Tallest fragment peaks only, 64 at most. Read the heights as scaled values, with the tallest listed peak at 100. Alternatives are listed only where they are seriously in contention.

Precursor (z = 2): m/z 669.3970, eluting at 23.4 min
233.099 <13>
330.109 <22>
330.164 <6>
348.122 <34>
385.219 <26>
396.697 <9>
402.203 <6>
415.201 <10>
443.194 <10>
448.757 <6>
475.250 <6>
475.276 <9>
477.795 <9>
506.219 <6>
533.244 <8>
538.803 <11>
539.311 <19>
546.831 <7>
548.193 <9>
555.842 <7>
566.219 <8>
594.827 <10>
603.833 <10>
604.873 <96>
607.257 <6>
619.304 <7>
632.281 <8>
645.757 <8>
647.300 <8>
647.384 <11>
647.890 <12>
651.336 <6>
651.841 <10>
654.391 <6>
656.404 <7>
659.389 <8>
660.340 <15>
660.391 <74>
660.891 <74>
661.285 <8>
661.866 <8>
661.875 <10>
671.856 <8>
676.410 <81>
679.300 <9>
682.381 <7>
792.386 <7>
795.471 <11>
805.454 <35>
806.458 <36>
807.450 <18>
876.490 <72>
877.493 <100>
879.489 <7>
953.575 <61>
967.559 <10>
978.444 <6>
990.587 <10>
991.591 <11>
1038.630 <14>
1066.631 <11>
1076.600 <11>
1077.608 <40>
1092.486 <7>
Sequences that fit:
#1 EVRPTVITAVPR - almost certain, 99%
Mods: none
Formula: C59H104N18O17
Theoretical neutral mass: 1336.7827 Da
Precursor mass error: -2.4 ppm
Bonds covered: 7 of 11
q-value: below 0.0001
Stretches of unproven order: V2-R3, P4-V6, P11-R12
Labelled peaks: 656.404: y6; 953.575: y9; 604.873: y11++; 385.219: b3; 682.381: b6; 795.471: b7; 448.757: b8++; 967.559: b9; 1066.631: b10; 546.831: y10-NH3++; 879.489: b8-NH3; 475.276: b9-H2O++; 654.391: a6; 1038.630: a10; 660.391: p-H2O++; 660.891: p-NH3++
Likely co-fragmented peptide: MESIAEPYIKR (2+, m/z 668.85): 348.122: b3; 661.285: b6; 676.410: y5; 805.454: y6; 876.490: y7; 1076.600: y9

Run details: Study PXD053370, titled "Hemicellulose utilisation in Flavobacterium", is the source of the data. The analysed material came from Flavobacterium sp. F52. Sample conditions: strain: DSM2064 (UW101); material: whole cells; medium: minimal A medium with glucose. The peptides result from digestion with trypsin. Data were collected on Orbitrap Fusion.